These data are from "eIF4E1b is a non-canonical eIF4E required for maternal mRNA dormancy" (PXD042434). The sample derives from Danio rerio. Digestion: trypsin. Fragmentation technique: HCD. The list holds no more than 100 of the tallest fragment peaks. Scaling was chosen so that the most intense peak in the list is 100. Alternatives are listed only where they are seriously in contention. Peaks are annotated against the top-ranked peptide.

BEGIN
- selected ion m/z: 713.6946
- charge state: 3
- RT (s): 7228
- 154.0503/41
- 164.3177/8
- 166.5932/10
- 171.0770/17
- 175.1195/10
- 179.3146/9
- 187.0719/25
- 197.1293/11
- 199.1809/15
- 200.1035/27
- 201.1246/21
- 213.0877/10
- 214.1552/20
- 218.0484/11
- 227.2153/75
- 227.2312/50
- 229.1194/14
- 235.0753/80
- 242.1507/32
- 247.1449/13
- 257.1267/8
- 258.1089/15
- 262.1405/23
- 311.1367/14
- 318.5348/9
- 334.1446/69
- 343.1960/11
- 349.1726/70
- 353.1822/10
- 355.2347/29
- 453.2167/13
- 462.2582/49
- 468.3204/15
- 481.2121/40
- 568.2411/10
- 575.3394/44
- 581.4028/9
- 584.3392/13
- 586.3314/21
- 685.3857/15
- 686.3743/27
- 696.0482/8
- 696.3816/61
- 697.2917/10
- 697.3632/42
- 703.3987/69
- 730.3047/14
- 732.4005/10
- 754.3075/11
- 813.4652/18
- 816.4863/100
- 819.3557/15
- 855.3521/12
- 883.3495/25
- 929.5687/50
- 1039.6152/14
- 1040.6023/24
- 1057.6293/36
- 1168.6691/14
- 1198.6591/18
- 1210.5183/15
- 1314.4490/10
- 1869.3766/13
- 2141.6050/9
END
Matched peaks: y7 (816.4863), b2 (235.0753), y3 (349.1726), b3 (334.1446), y6 (703.3987), y8 (929.5687), y4 (462.2582), y5 (575.3394), b4 (481.2121), y9 (1057.6293), int(QL) (242.1507), int(QLI) (355.2347), int(AQ) (200.1035), y6-NH3 (686.3743), b8 (883.3495), int(EG) (187.0719), y9-NH3 (1040.6023), y2 (262.1405), int(LS) (201.1246), int(QL-CO) (214.1552), b2-CH4SO (171.0770), int(GEA) (258.1089), y6-H2O (685.3857), int(LIQI) (468.3204), b8-CH4SO (819.3557), b11 (1210.5183), y10-NH3 (1168.6691), y9-H2O (1039.6152), y10-H2O++ (584.3392), int(VF) (247.1449), a4 (453.2167), a8 (855.3521), b7 (754.3075), y6-H2O++ (343.1960), b6 (697.2917), b5 (568.2411), int(QQ) (257.1267)
Shortlist:
#1 SM(ox)VFSEGEAQQLIQILSDK: 0.99
Modifications: oxidation on M2 | Chemical formula: C92H151N23O33S | Precursor error: +2.5 ppm | Bond coverage: 15 of 18 | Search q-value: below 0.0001 | Protein: Ribosome-binding protein 1a (rrbp1a, B8A4D7) | Taxon: Danio rerio | Measured neutral mass: 2138.062 Da